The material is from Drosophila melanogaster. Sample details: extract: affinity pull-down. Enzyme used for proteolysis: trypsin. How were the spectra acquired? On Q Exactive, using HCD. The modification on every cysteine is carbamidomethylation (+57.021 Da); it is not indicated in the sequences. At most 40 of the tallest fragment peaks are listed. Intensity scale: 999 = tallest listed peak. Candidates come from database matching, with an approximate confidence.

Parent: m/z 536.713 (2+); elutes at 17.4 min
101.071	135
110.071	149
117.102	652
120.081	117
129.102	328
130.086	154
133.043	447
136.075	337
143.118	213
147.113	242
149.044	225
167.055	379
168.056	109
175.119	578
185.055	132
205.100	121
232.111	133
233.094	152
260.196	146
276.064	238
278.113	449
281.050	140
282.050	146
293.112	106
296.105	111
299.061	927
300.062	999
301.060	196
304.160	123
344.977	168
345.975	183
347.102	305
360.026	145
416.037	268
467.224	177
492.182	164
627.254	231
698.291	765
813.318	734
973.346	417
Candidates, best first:
* VCDACYER: 99%
Modifications: only the fixed ones; Chemical formula: C42H65N13O16S2; Intensity explained: 36%; Backbone bonds with an ion: 7 of 7; Protein's organism: Drosophila melanogaster
Explained peaks: 133.04 immonium C(cam) | 136.08 immonium Y | 175.12 y1 | 232.11 a2 | 304.16 y2 | 347.10 internal-CDA | 467.22 y3 | 627.25 y4 | 698.29 y5 | 813.32 y6 | 973.35 y7